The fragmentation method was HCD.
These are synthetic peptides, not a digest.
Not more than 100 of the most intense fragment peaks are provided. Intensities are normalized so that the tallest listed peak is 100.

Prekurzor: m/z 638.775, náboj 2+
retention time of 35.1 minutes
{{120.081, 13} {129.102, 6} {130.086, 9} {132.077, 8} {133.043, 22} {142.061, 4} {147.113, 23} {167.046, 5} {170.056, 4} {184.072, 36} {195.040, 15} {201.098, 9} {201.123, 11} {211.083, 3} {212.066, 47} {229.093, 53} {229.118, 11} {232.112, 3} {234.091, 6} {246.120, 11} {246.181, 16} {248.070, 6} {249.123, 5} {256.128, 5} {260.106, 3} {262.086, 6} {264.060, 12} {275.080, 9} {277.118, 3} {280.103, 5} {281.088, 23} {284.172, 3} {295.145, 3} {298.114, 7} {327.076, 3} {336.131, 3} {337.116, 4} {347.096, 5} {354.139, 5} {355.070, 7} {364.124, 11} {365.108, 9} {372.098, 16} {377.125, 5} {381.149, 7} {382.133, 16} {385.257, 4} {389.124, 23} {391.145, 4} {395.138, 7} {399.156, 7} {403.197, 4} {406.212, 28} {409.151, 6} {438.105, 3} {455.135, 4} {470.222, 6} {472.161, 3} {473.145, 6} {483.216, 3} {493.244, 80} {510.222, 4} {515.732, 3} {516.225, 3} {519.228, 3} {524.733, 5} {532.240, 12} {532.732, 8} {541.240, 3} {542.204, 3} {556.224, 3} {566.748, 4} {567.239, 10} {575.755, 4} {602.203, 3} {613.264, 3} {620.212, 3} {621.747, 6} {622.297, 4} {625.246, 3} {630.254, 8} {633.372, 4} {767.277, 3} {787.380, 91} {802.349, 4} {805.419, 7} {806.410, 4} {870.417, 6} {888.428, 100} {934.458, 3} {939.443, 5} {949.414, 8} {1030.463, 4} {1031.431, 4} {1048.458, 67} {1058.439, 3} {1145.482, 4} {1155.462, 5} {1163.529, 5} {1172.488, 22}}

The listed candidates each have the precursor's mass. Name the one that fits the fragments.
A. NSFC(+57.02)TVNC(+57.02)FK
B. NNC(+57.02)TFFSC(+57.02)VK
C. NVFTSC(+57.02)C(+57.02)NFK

Option B, NNC(+57.02)TFFSC(+57.02)VK.

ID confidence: almost certain
Fragment matches: 147.113 -> y(1) | 246.181 -> y(2) | 406.212 -> y(3) | 493.244 -> y(4) | 787.380 -> y(6) | 888.428 -> y(7) | 1048.458 -> y(8) | 524.733 -> y(8)^2 | 229.093 -> b(2) | 389.124 -> b(3) | 129.102 -> y(1)-H2O | 130.086 -> y(1)-NH3 | 622.297 -> y(5)-H2O | 870.417 -> y(7)-H2O | 1031.431 -> y(8)-NH3 | 515.732 -> y(8)-H2O^2 | 1145.482 -> y(9)-NH3 | 211.083 -> b(2)-H2O | 212.066 -> b(2)-NH3 | 372.098 -> b(3)-NH3 | 472.161 -> b(4)-H2O | 473.145 -> b(4)-NH3 | 620.212 -> b(5)-NH3 | 767.277 -> b(6)-NH3 | 201.098 -> a(2) | 232.112 -> internal C(+57.02)V-CO | 234.091 -> internal C(+57.02)T-CO | 248.070 -> internal SC(+57.02) | 249.123 -> internal TF | 260.106 -> internal C(+57.02)V | 262.086 -> internal C(+57.02)T | 275.080 -> internal NC(+57.02) | 295.145 -> internal FF | 377.125 -> internal FSC(+57.02)-H2O | 391.145 -> internal C(+57.02)TF-H2O | 395.138 -> internal FSC(+57.02) | 409.151 -> internal C(+57.02)TF | 542.204 -> internal FFSC(+57.02) | 556.224 -> internal C(+57.02)TFF | 120.081 -> imm. F | 133.043 -> imm. C(cam)